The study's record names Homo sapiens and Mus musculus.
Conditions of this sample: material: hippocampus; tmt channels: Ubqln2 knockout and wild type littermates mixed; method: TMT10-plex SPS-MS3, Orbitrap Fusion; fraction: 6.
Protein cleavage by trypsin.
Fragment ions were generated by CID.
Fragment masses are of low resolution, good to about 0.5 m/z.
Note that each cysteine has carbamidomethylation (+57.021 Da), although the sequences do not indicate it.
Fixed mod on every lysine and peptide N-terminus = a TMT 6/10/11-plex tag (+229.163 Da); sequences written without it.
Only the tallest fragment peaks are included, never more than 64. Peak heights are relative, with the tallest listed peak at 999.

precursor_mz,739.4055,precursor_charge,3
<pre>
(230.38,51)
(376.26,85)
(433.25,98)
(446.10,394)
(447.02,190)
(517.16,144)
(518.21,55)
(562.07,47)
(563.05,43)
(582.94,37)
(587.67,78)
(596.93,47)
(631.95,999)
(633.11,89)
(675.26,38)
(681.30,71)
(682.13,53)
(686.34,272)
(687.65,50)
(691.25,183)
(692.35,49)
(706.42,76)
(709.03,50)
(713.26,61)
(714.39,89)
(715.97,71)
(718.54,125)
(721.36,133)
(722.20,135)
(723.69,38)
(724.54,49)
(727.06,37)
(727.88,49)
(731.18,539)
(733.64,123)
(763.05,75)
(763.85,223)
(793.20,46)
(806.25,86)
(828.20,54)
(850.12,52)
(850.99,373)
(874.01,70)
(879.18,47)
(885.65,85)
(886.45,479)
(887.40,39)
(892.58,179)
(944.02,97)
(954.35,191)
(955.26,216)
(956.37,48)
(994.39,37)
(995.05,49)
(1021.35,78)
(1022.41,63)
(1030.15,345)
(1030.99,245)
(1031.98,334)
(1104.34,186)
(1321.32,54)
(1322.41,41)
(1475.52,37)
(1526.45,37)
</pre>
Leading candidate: TDAPQPDVKDEEGK
Confidence: 99%
Mods: only the fixed ones
Chemical formula: C87[13C]12H161N20[15N]3O33
Calculated mass: 2215.1941 Da
Intensity explained: 39%
Backbone bonds with an ion: 7 of 13
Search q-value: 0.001
Protein's organism: Mus musculus
Precursor neutral mass: 2215.195 Da
Peaks accounted for: 376.26: y1 | 433.25: y2 | 446.10: b2 | 517.16: b3 | 631.95: y7 2+ | 691.25: y4 | 692.35: y4 13C | 714.39: a5 | 733.64: parent-H2O 3+ | 763.85: b10 2+ | 806.25: y5 | 886.45: y12 2+ | 892.58: b12 2+ | 954.35: b7